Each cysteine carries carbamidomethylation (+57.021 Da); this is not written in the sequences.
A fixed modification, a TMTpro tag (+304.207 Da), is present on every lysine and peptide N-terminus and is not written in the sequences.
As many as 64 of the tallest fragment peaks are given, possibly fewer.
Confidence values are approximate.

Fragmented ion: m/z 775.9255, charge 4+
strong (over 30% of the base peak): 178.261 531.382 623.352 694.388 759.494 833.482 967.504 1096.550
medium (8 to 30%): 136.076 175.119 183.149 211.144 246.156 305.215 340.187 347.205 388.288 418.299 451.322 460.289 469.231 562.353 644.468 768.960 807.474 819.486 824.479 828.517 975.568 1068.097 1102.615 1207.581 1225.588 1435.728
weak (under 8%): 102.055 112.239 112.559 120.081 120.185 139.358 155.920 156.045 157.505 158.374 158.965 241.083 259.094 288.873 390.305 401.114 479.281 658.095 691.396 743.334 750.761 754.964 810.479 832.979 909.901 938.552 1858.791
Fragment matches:
102.06 E immonium
136.08 Y immonium
175.12 y1
183.15 internal PL-CO
211.14 internal PL
241.08 internal EE-H2O
246.16 y2
259.09 internal EE
305.22 cleaved tag
340.19 internal EPL
347.21 y3
390.31 a1
418.30 b1
460.29 y4
469.23 internal EPLE
531.38 b2
562.35 internal EK
623.35 y5
644.47 b3
691.40 internal EEK
694.39 y6
759.49 b4
768.96 b8 2+
807.47 y7
824.48 b9-H2O 2+
828.52 b5-H2O
833.48 b9 2+
938.55 b11 2+
967.50 y8
975.57 b6
1096.55 y9
1207.58 y10-H2O
1225.59 y10
1435.73 y12
Candidate sequences: {"LILDSEEKEPLEECLAYLTAR": "99%"}
Elemental formula: C125[13C]14H228N28[15N]4O44S; Calculated monoisotopic mass: 3099.6659 Da; Precursor error: +2.3 ppm; Share of listed intensity explained: 72%; From protein: FAD synthase (Flad1, Q8R123); Residues: 230-250

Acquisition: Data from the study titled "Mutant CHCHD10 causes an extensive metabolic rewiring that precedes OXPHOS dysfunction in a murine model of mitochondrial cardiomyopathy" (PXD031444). Species sampled: Mus musculus. Sample details: material: heart. Proteolysis: trypsin. Data were collected with HCD fragmentation on Orbitrap Fusion Lumos.